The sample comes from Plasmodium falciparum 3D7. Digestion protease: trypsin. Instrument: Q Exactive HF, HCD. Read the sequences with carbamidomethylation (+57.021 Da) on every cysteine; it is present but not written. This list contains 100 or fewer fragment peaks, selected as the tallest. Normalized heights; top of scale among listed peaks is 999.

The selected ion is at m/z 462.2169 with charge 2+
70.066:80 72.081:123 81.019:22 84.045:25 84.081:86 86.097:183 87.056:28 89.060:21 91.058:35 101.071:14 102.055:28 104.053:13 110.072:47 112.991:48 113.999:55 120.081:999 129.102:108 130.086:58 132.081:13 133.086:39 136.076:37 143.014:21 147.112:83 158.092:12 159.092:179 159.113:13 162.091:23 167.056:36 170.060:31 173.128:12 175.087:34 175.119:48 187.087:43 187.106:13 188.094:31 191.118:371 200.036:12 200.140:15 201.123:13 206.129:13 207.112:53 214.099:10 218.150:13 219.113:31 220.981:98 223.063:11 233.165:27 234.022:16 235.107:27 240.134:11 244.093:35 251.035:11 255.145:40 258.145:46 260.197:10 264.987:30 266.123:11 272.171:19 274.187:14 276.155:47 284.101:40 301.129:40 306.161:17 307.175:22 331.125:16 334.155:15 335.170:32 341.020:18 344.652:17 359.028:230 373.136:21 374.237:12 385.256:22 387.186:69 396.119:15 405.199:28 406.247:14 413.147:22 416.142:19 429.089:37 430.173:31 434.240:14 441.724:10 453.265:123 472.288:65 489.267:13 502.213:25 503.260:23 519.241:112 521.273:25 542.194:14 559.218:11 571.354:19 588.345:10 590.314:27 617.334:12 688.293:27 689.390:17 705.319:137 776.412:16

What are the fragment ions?
147.112 → y1
276.155 → y2
705.319 → y5
219.113 → b2
519.241 → b4
129.102 → y1-H2O
130.086 → y1-NH3
258.145 → y2-H2O
688.293 → y5-NH3
344.652 → y5-NH3++
387.186 → b3-H2O
502.213 → b4-NH3
191.118 → a2
244.093 → int(NE)
301.129 → int(WN)
306.161 → int(FW-CO)
334.155 → int(FW)
373.136 → int(NEE)
430.173 → int(WNE)
559.218 → int(WNEE)
84.045 → Imm-E-H2O
84.081 → Imm-K-NH3
87.056 → Imm-N
102.055 → Imm-E
120.081 → Imm-F
159.092 → Imm-W

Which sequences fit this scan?
AFWNEEK
Confidence: secure, 99%

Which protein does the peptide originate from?
HECT-type E3 ubiquitin transferase (PF3D7_0826100, Q8IB94), residues 2998 to 3004.

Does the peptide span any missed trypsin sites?
No.

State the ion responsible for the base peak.
m/z 120.081 represents Imm-F, namely the immonium ion of phenylalanine.

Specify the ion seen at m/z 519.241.
Peak m/z 519.241 -> b4: the first 4 residues (AFWN), charge 1+.